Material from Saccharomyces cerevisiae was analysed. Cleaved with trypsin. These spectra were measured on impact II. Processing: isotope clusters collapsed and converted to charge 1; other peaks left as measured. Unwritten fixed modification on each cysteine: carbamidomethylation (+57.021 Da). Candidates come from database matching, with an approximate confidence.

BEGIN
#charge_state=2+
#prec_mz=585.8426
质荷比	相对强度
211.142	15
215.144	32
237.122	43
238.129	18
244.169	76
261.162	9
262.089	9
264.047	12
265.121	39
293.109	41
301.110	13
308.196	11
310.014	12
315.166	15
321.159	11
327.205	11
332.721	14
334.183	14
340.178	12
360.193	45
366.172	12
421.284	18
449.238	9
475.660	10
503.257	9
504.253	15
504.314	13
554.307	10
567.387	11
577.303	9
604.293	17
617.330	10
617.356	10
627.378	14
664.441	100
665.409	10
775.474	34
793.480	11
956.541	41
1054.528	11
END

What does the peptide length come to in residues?
It contains 10 residues.

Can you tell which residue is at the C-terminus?
Residue: lysine (K).

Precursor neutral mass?
Using (m/z − 1.00728) × 2, the mass is 1169.671 Da.

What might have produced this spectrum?
LTYEPIPLPK
Confidence: firm, 99%

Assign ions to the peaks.
internal PI (211.142), y2 (244.169), internal PIP (308.196), y6²⁺ (332.721), b3-H2O (360.193), y5 (567.387), b5 (604.293), y6 (664.441), y7-H2O (775.474), y7 (793.480), y8 (956.541)

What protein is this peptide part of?
Cytochrome oxidase assembly protein SHY1 (SHY1, P53266), residues 109 to 118.

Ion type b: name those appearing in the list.
b5.

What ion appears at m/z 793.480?
Peak m/z 793.480 -> y7: the last 7 residues (EPIPLPK), charge 1+.

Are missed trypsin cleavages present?
Missed sites: 0.